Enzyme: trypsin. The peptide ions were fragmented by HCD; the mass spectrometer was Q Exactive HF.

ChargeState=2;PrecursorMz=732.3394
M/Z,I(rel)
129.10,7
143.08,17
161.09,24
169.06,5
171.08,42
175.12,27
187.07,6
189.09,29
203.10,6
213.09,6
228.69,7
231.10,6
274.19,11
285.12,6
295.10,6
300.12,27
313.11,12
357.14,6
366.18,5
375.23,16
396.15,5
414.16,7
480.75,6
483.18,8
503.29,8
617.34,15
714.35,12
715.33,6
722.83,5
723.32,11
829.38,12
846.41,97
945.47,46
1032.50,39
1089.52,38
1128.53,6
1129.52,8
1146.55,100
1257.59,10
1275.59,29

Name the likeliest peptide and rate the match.
1) STEGGSVDNNQTVR: 99%

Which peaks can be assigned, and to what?
m/z 161.09: a2
m/z 169.06: EG-H2O internal
m/z 171.08: b2-H2O
m/z 175.12: y1
m/z 187.07: EG internal
m/z 189.09: b2
m/z 203.10: TE-CO internal
m/z 213.09: TE-H2O internal
m/z 231.10: TE internal
m/z 274.19: y2
m/z 300.12: b3-H2O
m/z 357.14: b4-H2O
m/z 375.23: y3
m/z 414.16: b5-H2O
m/z 503.29: y4
m/z 617.34: y5
m/z 714.35: y6-NH3
m/z 829.38: y7-NH3
m/z 846.41: y7
m/z 945.47: y8
m/z 1032.50: y9
m/z 1089.52: y10
m/z 1129.52: y11-NH3
m/z 1146.55: y11
m/z 1257.59: y12-H2O
m/z 1275.59: y12

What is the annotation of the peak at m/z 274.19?
You are looking at y2 at m/z 274.19, which corresponds to the last 2 residues (VR), charge 1+.

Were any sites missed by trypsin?
None.

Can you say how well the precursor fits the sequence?
The m/z should be 732.3397 in theory, so the error is -0.4 ppm.